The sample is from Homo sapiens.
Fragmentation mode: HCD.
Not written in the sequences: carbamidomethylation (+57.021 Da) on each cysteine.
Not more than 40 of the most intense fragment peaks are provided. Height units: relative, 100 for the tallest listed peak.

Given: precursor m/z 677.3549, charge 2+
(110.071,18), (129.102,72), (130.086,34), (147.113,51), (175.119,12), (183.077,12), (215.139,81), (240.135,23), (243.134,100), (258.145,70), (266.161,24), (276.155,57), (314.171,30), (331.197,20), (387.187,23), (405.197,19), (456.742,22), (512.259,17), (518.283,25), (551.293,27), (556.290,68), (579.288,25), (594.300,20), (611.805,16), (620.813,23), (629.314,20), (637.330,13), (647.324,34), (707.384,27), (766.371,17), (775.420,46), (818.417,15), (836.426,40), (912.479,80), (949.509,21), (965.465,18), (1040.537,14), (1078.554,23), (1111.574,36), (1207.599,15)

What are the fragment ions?
147.113 (y1), 276.155 (y2), 405.197 (y3), 518.283 (y4), 647.324 (y5), 775.420 (y6), 912.479 (y7), 456.742 (y7++), 1040.537 (y8), 1111.574 (y9), 556.290 (y9++), 620.813 (y10++), 243.134 (b2), 314.171 (b3), 579.288 (b5), 707.384 (b6), 836.426 (b7), 949.509 (b8), 1078.554 (b9), 1207.599 (b10), 129.102 (y1-H2O), 130.086 (y1-NH3), 258.145 (y2-H2O), 387.187 (y3-H2O), 629.314 (y5-H2O), 512.259 (y8-NH3++), 611.805 (y10-H2O++), 818.417 (b7-H2O), 215.139 (a2), 551.293 (a5), 266.161 (int. HK), 110.071 (Imm-H)

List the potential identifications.
1. LEAQHKELEEK, 99%